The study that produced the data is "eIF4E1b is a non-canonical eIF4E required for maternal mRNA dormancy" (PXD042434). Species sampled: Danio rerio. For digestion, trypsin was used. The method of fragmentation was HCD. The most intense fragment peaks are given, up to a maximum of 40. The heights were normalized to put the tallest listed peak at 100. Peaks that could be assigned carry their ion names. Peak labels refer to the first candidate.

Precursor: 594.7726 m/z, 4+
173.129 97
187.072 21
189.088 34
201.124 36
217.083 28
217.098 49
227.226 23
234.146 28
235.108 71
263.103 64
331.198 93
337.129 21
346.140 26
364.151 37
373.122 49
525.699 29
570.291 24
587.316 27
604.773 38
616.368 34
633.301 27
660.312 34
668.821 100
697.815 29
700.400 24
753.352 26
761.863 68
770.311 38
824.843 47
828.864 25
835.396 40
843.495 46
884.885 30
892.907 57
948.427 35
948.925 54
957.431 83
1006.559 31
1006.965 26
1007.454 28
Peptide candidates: no confident match